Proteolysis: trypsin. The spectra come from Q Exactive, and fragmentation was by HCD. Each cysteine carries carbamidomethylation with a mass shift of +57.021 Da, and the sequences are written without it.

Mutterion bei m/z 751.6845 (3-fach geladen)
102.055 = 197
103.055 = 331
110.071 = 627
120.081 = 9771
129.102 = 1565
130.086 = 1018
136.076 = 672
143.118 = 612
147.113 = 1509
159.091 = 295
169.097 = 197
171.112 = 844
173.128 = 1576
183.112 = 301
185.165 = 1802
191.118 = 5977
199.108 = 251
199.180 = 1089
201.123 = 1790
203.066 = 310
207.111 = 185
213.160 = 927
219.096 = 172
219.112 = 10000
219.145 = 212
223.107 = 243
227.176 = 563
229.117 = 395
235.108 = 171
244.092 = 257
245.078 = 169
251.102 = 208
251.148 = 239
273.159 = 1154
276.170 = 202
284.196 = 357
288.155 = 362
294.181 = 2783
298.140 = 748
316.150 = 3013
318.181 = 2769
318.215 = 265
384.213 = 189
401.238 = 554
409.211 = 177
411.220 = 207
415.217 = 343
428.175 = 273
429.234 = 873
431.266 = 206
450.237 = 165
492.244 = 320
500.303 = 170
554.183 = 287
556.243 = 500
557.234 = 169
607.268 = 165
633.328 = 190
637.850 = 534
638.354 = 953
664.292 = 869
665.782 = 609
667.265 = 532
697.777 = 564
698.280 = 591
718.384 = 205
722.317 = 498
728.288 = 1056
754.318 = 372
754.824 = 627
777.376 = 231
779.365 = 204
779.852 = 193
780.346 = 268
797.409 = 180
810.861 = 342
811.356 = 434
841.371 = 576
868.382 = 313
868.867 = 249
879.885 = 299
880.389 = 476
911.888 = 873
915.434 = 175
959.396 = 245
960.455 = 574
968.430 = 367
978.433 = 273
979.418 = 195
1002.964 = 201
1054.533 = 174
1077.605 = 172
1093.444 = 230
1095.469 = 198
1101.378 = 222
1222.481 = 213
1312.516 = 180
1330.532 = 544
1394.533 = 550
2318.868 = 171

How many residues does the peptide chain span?
Residues: 20.

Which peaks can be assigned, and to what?
- 147.113: y1 +K
- 294.181: y2 +F
- 409.211: y3 +D
- 556.243: y4 +M(ox)
- 728.288: y6 +GD
- 841.371: y7 +L
- 978.433: y8 +H
- 1093.444: y9 +D
- 1222.481: y10 +E
- 1394.533: y12 +GD
- 697.777: y12^2+
- 754.318: y13^2+ +L
- 810.861: y14^2+ +I
- 868.382: y15^2+ +D
- 911.888: y16^2+ +S
- 968.430: y17^2+ +L
- 219.112: b2 +FA
- 318.181: b3 +V
- 431.266: b4 +L
- 633.328: b6 +SD
- 129.102: y1-H2O
- 130.086: y1-NH3
- 276.170: y2-H2O
- 492.244: y4-CH4SO
- 607.268: y5-CH4SO
- 664.292: y6-CH4SO
- 777.376: y7-CH4SO
- 665.782: y12-CH4SO^2+
- 722.317: y13-CH4SO^2+
- 191.118: a2
- 143.118: internal AV-CO
- 171.112: internal AV
- 173.128: internal LS-CO
- 183.112: internal LS-H2O
- 185.165: internal VL-CO
- 199.180: internal IL-CO
- 201.123: internal LS
- 203.066: internal SD
- 213.160: internal VL
- 227.176: internal IL
- 229.117: internal DI
- 245.078: internal DE
- 251.148: internal HL
- 284.196: internal AVL
- 298.140: internal LSD-H2O
- 316.150: internal LSD
- 415.217: internal VLSD
- 429.234: internal LSDI
- 102.055: immonium E
- 110.071: immonium H
- 120.081: immonium F
- 698.280: y12^2+ M+1
- 754.824: y13^2+ M+1
- 811.356: y14^2+ M+1

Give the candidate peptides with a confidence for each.
FAVLSDILGDEDHLGDM(ox)DFK - 99%

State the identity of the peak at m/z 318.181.
Peak m/z 318.181 -> b3: the first 3 residues (FAV), charge 1+.